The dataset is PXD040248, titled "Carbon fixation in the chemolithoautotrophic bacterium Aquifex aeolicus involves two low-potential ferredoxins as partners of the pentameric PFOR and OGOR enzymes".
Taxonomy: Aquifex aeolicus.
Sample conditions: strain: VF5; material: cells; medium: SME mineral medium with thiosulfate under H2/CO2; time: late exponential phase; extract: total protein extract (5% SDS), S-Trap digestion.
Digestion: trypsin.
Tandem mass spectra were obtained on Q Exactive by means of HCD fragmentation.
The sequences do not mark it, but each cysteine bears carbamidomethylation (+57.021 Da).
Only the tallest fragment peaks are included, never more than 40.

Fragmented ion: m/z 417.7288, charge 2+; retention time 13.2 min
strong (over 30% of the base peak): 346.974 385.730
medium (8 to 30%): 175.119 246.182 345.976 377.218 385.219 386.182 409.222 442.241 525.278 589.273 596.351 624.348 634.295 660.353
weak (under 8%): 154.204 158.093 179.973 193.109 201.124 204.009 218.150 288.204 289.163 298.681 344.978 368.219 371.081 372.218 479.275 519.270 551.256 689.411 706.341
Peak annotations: y2 at 246.182, b3 at 385.219, b4 at 442.241, b5 at 589.273, b5-CH4SO at 525.278, b6-CH4SO at 624.348, parent-CH4SO++ at 385.730, parent-NH3++ at 409.222
Likeliest peptide: RIDGM[+15.9949]VK (prob. 0.90)
Modified residues: oxidation on M5
Precursor error: +0.1 ppm
Intensity explained: 47%
Backbone bonds with an ion: 3 of 6
Species: Aquifex aeolicus
Precursor neutral mass: 833.443 Da